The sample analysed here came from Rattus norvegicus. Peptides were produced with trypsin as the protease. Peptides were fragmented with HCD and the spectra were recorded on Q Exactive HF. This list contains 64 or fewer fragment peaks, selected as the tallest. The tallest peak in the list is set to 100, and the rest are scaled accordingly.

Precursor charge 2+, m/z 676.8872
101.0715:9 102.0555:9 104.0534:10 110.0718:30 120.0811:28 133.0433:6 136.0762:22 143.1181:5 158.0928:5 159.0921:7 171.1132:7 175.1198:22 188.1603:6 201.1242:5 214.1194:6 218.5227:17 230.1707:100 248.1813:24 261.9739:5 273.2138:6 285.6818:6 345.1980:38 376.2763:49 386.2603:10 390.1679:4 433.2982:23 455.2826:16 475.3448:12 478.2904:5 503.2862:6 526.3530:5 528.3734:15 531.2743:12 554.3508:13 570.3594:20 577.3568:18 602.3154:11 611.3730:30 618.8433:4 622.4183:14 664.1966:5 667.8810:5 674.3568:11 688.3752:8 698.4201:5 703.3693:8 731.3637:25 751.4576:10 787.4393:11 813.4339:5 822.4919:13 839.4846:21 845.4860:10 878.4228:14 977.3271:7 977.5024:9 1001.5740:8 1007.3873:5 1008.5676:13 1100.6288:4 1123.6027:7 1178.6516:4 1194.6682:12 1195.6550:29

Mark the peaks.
[(376.2763, "y_1"), (475.3448, "y_2"), (622.4183, "y_3"), (751.4576, "y_4"), (822.4919, "y_5"), (1008.5676, "y_6"), (345.1980, "b_1"), (531.2743, "b_2"), (602.3154, "b_3"), (731.3637, "b_4"), (878.4228, "b_5"), (977.5024, "b_6"), (503.2862, "a_2"), (667.8810, "prec-H2O++"), (102.0555, "E immonium"), (120.0811, "F immonium"), (159.0921, "W immonium"), (230.1707, "whole tag")]

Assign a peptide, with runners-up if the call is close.
(+229.16)-DWAEFVK(+229.16) (prob. 0.99)

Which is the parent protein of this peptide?
Dynein axonemal light chain 1 (Dnal1, A0A096MJZ0), residues 129 to 135.

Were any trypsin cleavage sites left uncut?
Zero missed sites.